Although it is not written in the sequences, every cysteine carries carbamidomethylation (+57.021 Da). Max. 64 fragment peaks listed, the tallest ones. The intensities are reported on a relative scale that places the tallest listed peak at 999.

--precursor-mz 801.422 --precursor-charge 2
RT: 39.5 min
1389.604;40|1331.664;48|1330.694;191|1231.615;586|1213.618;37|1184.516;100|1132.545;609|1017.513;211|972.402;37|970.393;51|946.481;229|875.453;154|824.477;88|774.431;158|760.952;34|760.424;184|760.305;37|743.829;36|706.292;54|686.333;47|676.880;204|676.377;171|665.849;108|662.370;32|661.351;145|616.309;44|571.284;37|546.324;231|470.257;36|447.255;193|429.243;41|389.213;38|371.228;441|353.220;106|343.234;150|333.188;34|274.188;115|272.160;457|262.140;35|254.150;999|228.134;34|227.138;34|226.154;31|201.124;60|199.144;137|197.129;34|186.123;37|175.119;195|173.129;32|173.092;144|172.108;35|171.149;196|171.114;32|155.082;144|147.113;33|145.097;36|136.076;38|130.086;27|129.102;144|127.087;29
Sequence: ATVVVDAADVDVGKDK, confident
Modifications: none
Chemical formula: C68H116N18O26
Theoretical neutral mass: 1600.8308 Da
Explained intensity: 77%
Bonds covered: 13 of 15
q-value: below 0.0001
From protein: Iron-binding protein (MXAN_6576, Q1CY25)
Location: 236-251
Taxon: Myxococcus xanthus
Neutral mass: 1600.829 Da
Ions assigned:
129.102: y1-H2O
130.086: y1-NH3
145.097: a2
147.113: y1
155.082: b2-H2O
171.149: int(VV-CO)
173.092: b2
173.129: int(TV-CO)
186.123: int(GK)
199.144: int(VV)
201.124: int(TV)
254.150: b3-H2O
262.140: y2
272.160: b3
343.234: a4
353.220: b4-H2O
371.228: b4
429.243: y4-H2O
447.255: y4
546.324: y5
616.309: y12 2+
661.351: y6
665.849: y13 2+
760.424: y7
875.453: y8
946.481: y9
1017.513: y10
1132.545: y11
1213.618: y12-H2O
1231.615: y12
1330.694: y13

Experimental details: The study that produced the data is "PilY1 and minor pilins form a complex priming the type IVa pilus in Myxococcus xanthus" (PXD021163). Material from Myxococcus xanthus DK 1622 was analysed. Sample conditions: strain: DK1622 derivative. For digestion, trypsin was used. Mass spectrometer used: Q Exactive.